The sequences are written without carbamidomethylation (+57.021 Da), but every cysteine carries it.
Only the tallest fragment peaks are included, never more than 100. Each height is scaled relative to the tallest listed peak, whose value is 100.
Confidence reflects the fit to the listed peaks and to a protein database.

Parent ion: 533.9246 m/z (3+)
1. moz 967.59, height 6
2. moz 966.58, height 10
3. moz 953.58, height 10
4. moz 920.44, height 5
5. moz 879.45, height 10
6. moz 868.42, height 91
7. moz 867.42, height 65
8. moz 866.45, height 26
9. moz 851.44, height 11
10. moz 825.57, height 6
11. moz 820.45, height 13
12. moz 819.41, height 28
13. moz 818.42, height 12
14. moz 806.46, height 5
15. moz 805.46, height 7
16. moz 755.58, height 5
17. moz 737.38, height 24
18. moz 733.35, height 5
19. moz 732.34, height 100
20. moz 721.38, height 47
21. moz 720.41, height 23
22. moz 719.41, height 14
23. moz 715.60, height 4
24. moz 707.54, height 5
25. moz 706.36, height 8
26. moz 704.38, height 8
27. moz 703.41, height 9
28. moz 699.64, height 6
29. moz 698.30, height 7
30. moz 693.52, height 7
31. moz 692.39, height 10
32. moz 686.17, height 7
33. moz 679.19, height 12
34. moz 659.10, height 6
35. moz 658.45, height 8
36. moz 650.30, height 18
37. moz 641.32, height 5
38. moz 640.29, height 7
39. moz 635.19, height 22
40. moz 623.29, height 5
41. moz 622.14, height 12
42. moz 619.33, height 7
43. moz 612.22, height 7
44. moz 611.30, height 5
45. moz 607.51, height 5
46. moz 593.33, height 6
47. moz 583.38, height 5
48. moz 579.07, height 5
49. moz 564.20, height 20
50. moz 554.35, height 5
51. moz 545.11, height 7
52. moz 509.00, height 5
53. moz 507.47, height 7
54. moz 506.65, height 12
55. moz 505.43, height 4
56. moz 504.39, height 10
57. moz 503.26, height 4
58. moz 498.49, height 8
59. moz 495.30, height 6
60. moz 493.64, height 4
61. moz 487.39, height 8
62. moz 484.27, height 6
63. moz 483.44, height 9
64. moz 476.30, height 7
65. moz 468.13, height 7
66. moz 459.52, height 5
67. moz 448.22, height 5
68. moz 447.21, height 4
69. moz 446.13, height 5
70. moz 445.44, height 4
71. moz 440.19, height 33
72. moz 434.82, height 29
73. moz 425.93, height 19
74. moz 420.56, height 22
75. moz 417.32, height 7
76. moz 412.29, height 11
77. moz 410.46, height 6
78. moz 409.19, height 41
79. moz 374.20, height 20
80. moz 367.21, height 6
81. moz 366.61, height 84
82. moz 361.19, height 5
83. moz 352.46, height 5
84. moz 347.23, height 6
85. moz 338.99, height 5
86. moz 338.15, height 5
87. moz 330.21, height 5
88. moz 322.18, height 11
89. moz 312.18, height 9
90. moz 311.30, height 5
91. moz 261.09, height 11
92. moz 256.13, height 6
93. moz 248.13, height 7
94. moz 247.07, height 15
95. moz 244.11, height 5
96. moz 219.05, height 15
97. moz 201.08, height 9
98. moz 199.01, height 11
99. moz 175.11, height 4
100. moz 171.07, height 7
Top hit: QLHNEVFPAEMER [confident, 99%]
Mods: none; Molecular formula: C69H106N20O22S; Share of listed intensity explained: 39%; Bonds covered: 8 of 12; Measured neutral mass: 1598.752 Da; Order not fixed by the main ion series: Q1-H3, E10-E12
Assignments:
mz,ion
175.11,y1
247.07,b4^2
366.61,y6^2
425.93,b7-18^2
434.82,b7^2
440.19,y7^2
483.44,b8^2
554.35,y9^2
564.20,y4
611.30,y10^2
622.14,b5
623.29,b5+i
635.19,y5
721.38,b6
732.34,y6
733.35,y6+i
868.42,b7
879.45,y7

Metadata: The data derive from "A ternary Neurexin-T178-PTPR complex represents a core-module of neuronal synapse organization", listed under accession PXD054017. The study covers Mus musculus and Rattus norvegicus. The sample: material: brain membrane fraction; treatment: affinity purification with anti-NRX1A; method: Orbitrap Elite, CID top10. The protease here was trypsin. Low-resolution MS/MS; allow 0.5 m/z on fragment masses.